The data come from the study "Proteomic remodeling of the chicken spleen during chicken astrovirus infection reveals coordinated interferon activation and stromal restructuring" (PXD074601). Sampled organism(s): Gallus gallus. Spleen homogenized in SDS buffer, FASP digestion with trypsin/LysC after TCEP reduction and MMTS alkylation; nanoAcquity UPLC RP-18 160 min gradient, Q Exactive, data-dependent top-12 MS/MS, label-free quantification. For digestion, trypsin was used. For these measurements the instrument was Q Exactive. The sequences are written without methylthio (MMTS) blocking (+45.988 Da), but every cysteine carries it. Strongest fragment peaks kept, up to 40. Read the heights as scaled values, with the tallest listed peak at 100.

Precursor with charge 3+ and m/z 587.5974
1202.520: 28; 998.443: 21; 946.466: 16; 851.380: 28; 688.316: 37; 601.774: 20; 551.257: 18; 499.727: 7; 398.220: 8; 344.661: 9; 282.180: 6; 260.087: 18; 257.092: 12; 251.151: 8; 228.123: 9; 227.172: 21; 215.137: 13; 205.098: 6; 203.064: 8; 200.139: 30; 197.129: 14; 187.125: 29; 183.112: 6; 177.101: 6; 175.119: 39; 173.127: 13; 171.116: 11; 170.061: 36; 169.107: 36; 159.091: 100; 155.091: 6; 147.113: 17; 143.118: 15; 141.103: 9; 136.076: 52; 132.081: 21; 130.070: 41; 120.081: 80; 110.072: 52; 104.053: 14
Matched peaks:
- 175.119: y1
- 551.257: y4
- 688.316: y5
- 344.661: y5^2
- 851.380: y6
- 998.443: y7
- 499.727: y7^2
- 601.774: y9^2
- 177.101: internal-GF-CO
- 205.098: internal-GF
- 260.087: internal-SDG
- 110.072: immonium H
- 120.081: immonium F
- 136.076: immonium Y
- 159.091: immonium W
Assignment: WSDGLGFFYHNFDR
Assignment confidence: high, 90%
Next best: none
PTMs: none; Calculated monoisotopic mass: 1759.7743 Da; Precursor mass error: -2.2 ppm; Matched intensity: 54%; Bond coverage: 6 of 13; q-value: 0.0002; Protein match: C-type mannose receptor 2 (MRC2, A0A8V0ZTV9); Neutral mass: 1759.770 Da; Order not shown by the fragments: W1-L5, G6-F7, N11-D13